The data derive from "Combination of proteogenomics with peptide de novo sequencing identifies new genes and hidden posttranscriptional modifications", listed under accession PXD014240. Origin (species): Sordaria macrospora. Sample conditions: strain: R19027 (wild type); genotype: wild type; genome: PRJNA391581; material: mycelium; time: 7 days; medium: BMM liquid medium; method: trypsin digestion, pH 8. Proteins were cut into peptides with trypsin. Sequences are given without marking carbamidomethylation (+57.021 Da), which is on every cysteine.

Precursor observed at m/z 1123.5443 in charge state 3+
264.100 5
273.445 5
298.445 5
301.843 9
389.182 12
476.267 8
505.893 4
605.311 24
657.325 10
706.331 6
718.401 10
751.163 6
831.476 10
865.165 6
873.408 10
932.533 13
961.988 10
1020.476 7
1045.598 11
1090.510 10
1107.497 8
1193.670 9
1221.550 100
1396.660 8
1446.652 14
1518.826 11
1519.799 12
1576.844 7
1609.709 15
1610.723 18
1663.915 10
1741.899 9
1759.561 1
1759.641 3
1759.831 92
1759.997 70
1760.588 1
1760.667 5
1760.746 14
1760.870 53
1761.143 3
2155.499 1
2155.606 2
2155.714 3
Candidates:
- KWDQVTDFSNPQYPSGPNDFLTLLEESLK, secure
Mods: none; Monoisotopic mass: 3367.6249 Da; Bond coverage: 14 of 28; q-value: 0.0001; Protein: Peroxisomal hydratase-dehydrogenase-epimerase (SMACR_09269, A0A8S8ZHD1); Species: Sordaria macrospora; Measured neutral mass: 3367.611 Da
Interpreted peaks: 1221.550 [b10+]; 605.311 [y5+]; 1610.723 [b13+ isotope]; 1609.709 [b13+]; 1446.652 [b12+]; 932.533 [y8+]; 389.182 [int PQY]; 1518.826 [y13+]; 1045.598 [y9+]; 873.408 [b7+]; 831.476 [y7+]; 657.325 [b5+]; 961.988 [y17++]; 718.401 [y6+]; 1741.899 [y16-H2O+]; 476.267 [y4+]; 1107.497 [b9+]; 1020.476 [b8+]